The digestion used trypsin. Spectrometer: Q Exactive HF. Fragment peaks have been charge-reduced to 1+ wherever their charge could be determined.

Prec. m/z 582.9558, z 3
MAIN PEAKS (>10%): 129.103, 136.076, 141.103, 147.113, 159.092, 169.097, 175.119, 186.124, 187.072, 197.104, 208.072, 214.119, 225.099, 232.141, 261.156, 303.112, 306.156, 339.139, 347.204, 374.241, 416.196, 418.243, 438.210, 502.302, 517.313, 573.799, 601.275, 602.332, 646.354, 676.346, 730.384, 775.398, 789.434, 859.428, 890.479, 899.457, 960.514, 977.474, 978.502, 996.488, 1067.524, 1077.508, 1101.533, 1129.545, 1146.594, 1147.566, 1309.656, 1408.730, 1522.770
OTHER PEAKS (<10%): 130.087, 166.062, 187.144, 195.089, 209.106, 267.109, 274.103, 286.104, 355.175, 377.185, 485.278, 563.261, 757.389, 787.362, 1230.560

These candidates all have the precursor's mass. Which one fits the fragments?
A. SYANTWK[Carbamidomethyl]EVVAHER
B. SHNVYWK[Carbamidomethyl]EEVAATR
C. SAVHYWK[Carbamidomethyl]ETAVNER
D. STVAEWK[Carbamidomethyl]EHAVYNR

Answer: B

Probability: 90%
Interpreted peaks:
mz,ion
175.12,y1
347.20,y3
418.24,y4
517.31,y5
646.35,y6
775.40,y7
960.51,y8
1146.59,y9
573.80,y9^2
1309.66,y10
1408.73,y11
1522.77,y12
225.10,b2
339.14,b3
438.21,b4
601.28,b5
787.36,b6
1230.56,b9
757.39,y7-18
197.10,a2
186.12,int(NV-28)
214.12,int(NV)
377.19,int(NVY)
563.26,int(NVYW)
136.08,Imm-Y
159.09,Imm-W